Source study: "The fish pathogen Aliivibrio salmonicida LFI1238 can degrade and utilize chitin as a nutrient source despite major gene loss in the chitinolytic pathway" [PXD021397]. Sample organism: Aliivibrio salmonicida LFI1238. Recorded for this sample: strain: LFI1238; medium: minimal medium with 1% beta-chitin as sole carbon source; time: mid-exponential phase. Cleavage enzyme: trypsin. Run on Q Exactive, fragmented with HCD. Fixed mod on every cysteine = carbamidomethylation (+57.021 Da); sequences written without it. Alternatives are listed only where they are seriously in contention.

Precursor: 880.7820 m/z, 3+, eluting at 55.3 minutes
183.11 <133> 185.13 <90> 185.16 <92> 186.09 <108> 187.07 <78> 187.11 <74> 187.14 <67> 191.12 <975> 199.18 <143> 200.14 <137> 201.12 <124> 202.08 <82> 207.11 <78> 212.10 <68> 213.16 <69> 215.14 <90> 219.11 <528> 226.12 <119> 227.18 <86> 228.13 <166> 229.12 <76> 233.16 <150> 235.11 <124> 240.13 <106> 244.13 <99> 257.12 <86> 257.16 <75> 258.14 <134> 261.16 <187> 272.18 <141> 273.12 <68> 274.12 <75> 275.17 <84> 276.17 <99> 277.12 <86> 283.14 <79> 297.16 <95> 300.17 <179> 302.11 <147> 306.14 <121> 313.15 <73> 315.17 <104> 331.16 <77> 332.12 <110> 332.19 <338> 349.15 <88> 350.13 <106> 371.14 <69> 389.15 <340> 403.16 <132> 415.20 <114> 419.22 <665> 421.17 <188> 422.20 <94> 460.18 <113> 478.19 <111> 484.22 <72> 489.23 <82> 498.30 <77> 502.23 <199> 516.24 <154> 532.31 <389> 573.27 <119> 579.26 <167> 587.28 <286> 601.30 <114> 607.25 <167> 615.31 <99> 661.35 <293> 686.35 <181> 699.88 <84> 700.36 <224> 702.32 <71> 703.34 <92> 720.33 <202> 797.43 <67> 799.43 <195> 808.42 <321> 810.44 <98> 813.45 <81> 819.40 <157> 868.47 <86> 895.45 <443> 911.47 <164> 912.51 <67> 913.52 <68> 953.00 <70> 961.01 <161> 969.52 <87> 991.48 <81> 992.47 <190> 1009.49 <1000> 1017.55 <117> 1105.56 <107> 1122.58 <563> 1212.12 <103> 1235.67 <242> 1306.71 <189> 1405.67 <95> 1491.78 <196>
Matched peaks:
275.17: y2 +QK
332.19: y3 +G
419.22: y4 +S
532.31: y5 +L
661.35: y6 +E
808.42: y7 +F
895.45: y8 +S
1009.49: y9 +N
1122.58: y10 +I
1235.67: y11 +L
1306.71: y12 +A
1491.78: y14 +GQ
810.44: y15++ +K
911.47: y17++ +SD
961.01: y18++ +V
1017.55: y19++ +L
219.11: b2 +AF
306.14: b3 +S
421.17: b4 +D
607.25: b5 +W
720.33: b6 +L
819.40: b7 +V
1405.67: b13
703.34: b13++
257.16: y2-H2O
258.14: y2-NH3
315.17: y3-NH3
991.48: y9-H2O
992.47: y9-NH3
1105.56: y10-NH3
403.16: b4-H2O
191.12: a2
579.26: a5
183.11: internal-LS-H2O
185.13: internal-AL
185.16: internal-LV-CO
186.09: internal-GQ
187.11: internal-VS
199.18: internal-LI-CO
200.14: internal-IN-CO
201.12: internal-LS
202.08: internal-NS
207.11: internal-FS-CO
213.16: internal-LV
227.18: internal-LI
228.13: internal-IN
235.11: internal-FS
244.13: internal-DK
257.12: internal-GQA
272.18: internal-WL-CO
273.12: internal-SGQ
274.12: internal-DW-CO
277.12: internal-FE
300.17: internal-WL
302.11: internal-DW
313.15: internal-SDK-H2O
331.16: internal-SDK
332.12: internal-FSD-H2O
349.15: internal-NSF
350.13: internal-FSD
371.14: internal-SDW-H2O
389.15: internal-SDW
415.20: internal-DWL
478.19: internal-NSFE
502.23: internal-SDWL
Peptide call: AFSDWLVSDKGQALINSFELSGQK
Reliability: secure
Alternative assignments: nothing close
Modified residues: none; Chemical formula: C119H182N30O38; Monoisotopic mass: 2639.3231 Da; Matched intensity: 77%; Backbone bonds with an ion: 19 of 23; Source protein: Extracellular tungstate binding protein (tupA, B6EKR3); Protein positions: 243-266; Protein's organism: Aliivibrio salmonicida; Measured neutral mass: 2639.324 Da; Residues whose order the peaks leave open: A1-F2, S8-D9, G11-Q12, Q23-K24